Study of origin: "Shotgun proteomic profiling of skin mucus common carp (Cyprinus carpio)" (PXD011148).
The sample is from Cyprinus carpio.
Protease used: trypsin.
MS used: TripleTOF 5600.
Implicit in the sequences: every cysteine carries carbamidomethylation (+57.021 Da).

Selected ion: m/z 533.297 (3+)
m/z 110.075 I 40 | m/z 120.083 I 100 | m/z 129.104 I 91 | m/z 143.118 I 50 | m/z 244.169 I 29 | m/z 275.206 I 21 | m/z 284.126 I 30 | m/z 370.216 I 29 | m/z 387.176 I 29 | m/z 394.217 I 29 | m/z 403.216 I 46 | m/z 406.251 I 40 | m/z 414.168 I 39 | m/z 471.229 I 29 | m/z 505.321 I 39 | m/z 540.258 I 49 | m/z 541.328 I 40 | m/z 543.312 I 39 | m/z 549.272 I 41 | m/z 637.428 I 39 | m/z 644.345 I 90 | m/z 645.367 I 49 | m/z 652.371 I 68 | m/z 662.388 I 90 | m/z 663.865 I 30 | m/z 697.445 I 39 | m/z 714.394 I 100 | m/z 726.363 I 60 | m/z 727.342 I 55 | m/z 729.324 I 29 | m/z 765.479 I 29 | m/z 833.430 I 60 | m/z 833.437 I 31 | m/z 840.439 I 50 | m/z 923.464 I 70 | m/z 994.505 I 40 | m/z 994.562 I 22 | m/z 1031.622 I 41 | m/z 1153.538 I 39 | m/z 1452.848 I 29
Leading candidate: GLTERFELFVMKK [99%]
Matched intensity: 31%; Bonds covered: 6 of 12; Observed mass: 1596.869 Da; Residues whose order the peaks leave open: G1-L2, E4-E7, L8-F9
Explained peaks:
120.083: Imm-F
129.104: y1-H2O
143.118: a2
244.169: a3
275.206: y2
406.251: y3
505.321: y4
663.865: y10^2+
714.394: y11^2+
765.479: y6
833.430: b7